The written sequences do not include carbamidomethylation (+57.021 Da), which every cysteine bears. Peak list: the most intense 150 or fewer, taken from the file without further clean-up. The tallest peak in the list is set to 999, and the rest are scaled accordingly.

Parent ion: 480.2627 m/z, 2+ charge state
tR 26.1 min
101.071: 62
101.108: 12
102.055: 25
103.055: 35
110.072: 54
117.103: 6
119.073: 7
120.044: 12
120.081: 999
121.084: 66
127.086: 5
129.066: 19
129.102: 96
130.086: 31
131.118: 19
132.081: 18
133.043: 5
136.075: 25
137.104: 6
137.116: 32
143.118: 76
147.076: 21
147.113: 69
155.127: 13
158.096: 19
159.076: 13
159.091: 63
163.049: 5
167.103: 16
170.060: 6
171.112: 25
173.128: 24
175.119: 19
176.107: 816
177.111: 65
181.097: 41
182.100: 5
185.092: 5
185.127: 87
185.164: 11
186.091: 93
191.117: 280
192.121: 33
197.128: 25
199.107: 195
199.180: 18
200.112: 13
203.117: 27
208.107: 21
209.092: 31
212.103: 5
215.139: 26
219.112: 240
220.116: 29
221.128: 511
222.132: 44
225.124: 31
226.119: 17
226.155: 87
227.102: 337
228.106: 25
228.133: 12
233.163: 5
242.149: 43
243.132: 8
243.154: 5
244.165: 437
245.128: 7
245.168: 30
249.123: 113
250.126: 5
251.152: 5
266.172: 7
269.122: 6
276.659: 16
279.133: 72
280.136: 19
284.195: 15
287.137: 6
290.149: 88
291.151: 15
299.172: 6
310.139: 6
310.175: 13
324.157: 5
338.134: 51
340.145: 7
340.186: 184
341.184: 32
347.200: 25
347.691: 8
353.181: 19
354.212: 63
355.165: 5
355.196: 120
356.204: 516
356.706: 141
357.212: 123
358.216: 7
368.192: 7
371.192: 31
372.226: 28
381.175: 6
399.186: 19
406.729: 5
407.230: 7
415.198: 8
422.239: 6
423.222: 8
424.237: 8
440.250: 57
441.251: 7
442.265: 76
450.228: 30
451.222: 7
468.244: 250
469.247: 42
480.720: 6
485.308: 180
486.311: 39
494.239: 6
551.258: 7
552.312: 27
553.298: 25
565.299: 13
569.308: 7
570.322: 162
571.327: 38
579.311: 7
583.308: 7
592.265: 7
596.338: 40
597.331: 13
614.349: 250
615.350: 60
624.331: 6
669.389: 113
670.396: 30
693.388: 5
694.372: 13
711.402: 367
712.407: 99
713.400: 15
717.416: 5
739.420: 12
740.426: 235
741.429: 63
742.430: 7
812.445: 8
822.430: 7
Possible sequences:
- FTPELQPK [0.99]
Modifications: none
Chemical formula: C45H70N10O13
Explained intensity: 60%
Bond coverage: 7 of 7
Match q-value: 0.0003
Protein: Mediator of DNA damage checkpoint protein 1 (MDC1, Q14676)
Position in protein: 1799-1806
Neutral mass: 958.511 Da
Stretches of unproven order: none
Interpreted peaks: immonium F 120.081, y6^2+ 356.204, a2 221.128, y2 244.165, y6 711.402, internal PE 227.102, internal PELQ 468.244, y5 614.349, internal TP 199.107, internal PEL 340.186, y4 485.308, y6^2+ isotope 356.706, y3-NH3 355.196, b2 249.123, y6 isotope 712.407, y1-H2O 129.102, y2-H2O 226.155, y1 147.113, immonium F isotope 121.084, y3-H2O 354.212, immonium Q 101.071, y5 isotope 615.350, a2 isotope 222.132, internal LQ 242.149, internal PELQ isotope 469.247, internal TP-H2O 181.097, y5-H2O 596.338, y4 isotope 486.311, internal ELQ 371.192, internal EL-H2O 225.124, y1-NH3 130.086, internal PE-H2O 209.092, y2 isotope 245.168, y3 372.226, internal EL-CO 215.139, internal TP-CO 171.112, internal PE isotope 228.106, y6-H2O^2+ 347.200, immonium E 102.055, internal ELQ-H2O 353.181, internal QP 226.119, internal PELQP 565.299, internal TP isotope 200.112, y6-NH3 694.372, immonium K 101.108, y7 812.445, y6-NH3^2+ 347.691, internal EL 243.132, y6-H2O 693.388, internal TP-H2O isotope 182.100, internal LQ isotope 243.154, y7^2+ 406.729, b2 isotope 250.126

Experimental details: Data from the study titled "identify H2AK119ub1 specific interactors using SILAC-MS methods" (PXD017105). Sample organism: Homo sapiens. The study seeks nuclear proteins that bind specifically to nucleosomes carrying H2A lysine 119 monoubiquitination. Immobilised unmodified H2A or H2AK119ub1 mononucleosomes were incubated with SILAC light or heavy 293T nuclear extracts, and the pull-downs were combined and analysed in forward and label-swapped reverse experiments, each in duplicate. Recorded for this sample: strain: HEK293T; material: nuclear extract pull-down; extract: mononucleosome pull-down, in-gel digest; bait: H2AK119ub1 mononucleosome and unmodified H2A mononucleosome mixed. The digesting enzyme was trypsin. Mass spectrometer: Q Exactive. Fragmentation method: HCD.